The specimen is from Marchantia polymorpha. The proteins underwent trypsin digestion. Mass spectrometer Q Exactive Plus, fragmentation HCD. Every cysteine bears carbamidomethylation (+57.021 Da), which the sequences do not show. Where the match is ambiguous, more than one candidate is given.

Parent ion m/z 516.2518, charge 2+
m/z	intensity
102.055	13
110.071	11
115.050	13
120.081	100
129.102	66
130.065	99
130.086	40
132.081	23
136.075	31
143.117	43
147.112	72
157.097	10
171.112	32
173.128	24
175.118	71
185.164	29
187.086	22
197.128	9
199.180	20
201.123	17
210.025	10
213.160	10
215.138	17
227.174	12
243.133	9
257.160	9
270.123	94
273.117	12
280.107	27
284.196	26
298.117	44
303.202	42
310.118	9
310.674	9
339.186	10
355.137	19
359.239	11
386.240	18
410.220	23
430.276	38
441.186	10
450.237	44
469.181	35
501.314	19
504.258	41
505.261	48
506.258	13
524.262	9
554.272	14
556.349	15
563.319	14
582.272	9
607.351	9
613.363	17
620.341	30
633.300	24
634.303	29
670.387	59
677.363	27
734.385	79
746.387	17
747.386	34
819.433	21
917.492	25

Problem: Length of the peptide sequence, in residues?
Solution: A total of 10 residues.

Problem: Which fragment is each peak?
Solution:
147.11: y1
303.20: y3
450.24: y4
563.32: y5
620.34: y6
310.67: y6²⁺
677.36: y7
339.19: y7²⁺
734.39: y8
298.12: b2
355.14: b3
469.18: b5
129.10: y1-H2O
130.09: y1-NH3
386.24: y4-CH4SO
613.36: y7-CH4SO
670.39: y8-CH4SO
280.11: b2-H2O
270.12: a2
441.19: a5

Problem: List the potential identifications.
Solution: [-17.0265]-QWGGGIM[+15.9949]GVK
Certainty: 99%
Lower-ranked matches: none in contention

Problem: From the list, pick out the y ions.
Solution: y1, y3, y4, y5, y6, y7 and y8.